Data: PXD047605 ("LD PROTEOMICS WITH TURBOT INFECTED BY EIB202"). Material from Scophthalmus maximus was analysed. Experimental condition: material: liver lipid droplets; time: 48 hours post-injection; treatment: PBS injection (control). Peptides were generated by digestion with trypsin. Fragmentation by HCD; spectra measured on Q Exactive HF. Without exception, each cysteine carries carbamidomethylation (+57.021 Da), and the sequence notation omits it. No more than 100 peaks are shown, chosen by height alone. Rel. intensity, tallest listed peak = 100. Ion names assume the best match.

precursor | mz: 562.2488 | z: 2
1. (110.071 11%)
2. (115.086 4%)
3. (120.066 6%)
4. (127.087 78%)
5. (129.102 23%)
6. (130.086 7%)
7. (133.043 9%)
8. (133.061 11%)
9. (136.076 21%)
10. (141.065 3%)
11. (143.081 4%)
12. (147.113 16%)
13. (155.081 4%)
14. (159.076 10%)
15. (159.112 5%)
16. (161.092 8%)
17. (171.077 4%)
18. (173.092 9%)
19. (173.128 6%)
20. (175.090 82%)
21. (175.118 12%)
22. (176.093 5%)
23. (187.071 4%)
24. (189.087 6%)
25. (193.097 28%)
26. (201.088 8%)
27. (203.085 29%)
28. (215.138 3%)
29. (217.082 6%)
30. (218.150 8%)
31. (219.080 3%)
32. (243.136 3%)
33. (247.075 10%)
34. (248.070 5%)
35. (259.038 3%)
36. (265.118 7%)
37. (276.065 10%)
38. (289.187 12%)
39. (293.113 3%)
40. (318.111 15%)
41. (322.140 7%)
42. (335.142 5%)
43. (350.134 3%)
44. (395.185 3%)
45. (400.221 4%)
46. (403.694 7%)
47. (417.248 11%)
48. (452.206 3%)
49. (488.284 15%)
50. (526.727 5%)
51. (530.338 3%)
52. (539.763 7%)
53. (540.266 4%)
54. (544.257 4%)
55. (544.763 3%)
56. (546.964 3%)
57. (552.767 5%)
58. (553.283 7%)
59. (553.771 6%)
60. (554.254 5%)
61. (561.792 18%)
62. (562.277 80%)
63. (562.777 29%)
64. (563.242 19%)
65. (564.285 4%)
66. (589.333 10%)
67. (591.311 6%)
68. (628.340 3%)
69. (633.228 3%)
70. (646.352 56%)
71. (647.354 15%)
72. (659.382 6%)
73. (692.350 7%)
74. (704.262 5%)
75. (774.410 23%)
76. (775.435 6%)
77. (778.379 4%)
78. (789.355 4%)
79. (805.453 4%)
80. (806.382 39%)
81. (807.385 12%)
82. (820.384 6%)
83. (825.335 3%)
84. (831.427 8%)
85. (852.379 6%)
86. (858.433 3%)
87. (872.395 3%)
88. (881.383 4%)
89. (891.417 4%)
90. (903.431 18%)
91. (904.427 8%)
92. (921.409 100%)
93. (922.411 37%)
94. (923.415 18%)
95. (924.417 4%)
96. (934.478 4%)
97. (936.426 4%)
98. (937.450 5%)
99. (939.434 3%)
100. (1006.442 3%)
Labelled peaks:
147.113	y1
218.150	y2
289.187	y3
417.248	y4
488.284	y5
589.333	y6
646.352	y7
806.382	y8
403.694	y8++
921.409	y9
526.727	y10++
203.085	b2
318.111	b3
129.102	y1-H2O
130.086	y1-NH3
400.221	y4-NH3
628.340	y7-H2O
789.355	y8-NH3
395.185	y8-NH3++
452.206	y9-H2O++
175.090	a2
115.086	int(AA-CO)
141.065	int(GT-H2O)
143.081	int(AA)
155.081	int(TA-H2O)
159.076	int(GT)
173.092	int(TA)
219.080	int(MD-CO)
247.075	int(MD)
248.070	int(DC-CO)
276.065	int(DC)
133.043	immonium C(cam)
176.093	a2 isotope
647.354	y7 isotope
807.385	y8 isotope
922.411	y9 isotope
923.415	y9 2nd isotope
924.417	y9 3rd isotope
Top candidate: AMDCGTAQAAK (very strong, 99%)
Intensity explained: 51% | Observed mass: 1122.483 Da | Residues the ladder does not order: none